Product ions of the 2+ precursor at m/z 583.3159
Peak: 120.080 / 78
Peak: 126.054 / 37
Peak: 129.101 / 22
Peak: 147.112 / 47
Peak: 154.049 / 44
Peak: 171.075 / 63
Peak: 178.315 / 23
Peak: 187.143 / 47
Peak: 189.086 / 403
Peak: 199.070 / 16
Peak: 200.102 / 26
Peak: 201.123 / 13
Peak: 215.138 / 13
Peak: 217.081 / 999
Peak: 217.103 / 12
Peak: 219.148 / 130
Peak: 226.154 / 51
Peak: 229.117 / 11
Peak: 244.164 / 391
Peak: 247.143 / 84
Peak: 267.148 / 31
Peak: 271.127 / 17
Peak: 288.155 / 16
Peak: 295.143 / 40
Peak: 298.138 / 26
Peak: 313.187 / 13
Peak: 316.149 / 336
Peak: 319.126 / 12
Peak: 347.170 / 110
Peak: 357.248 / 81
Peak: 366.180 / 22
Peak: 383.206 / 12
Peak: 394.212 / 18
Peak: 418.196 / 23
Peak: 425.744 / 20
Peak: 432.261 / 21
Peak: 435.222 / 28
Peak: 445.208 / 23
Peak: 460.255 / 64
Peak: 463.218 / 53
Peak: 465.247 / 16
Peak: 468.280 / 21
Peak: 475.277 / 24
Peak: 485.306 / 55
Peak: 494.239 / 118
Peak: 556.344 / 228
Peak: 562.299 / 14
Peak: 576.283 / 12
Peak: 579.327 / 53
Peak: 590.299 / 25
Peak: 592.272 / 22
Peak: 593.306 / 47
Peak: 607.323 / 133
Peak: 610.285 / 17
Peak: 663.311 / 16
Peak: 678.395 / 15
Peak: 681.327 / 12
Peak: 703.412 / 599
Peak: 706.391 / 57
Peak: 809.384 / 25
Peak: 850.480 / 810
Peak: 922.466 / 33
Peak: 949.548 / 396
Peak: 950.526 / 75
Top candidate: SEVFFAQIPK (secure)
Error: -0.6 ppm
Intensity explained: 88%
Bond coverage: 8 of 9
Labelled peaks: 217.081: b2 | 850.480: y7 | 703.412: y6 | 189.086: a2 | 949.548: y8 | 244.164: y2 | 316.149: b3 | 556.344: y5 | 219.148: internal-VF-CO | 494.239: internal-FFAQ | 347.170: internal-FAQ | 247.143: internal-VF | 357.248: y3 | 120.080: imm F | 460.255: internal-FAQI | 485.306: y4 | 463.218: b4 | 226.154: y2-H2O | 147.112: y1 | 295.143: internal-FF | 922.466: b8 | 267.148: internal-FF-CO | 435.222: a4 | 298.138: b3-H2O | 200.102: internal-AQ | 809.384: b7 | 475.277: y8 2+ | 445.208: b4-H2O | 129.101: y1-H2O | 592.272: b5-H2O | 366.180: internal-FFA | 468.280: y4-NH3 | 425.744: y7 2+ | 394.212: internal-VFF | 610.285: b5 | 288.155: a3 | 663.311: b6-H2O | 465.247: internal-VFFA | 199.070: b2-H2O | 201.123: internal-EV-CO | 313.187: internal-AQI | 681.327: b6 | 229.117: internal-EV

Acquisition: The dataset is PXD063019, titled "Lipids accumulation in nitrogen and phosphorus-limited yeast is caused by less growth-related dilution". Species listed for the study: Yarrowia lipolytica and Rhodotorula toruloides. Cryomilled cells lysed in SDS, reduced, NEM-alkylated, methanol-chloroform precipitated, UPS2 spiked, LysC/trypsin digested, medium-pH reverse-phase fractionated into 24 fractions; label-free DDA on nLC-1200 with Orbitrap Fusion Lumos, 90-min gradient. The sample: strain: IFO0880; material: cells; method: label-free data-dependent acquisition, Orbitrap Fusion Lumos. enzyme=trypsin. Fragmentation mode: HCD.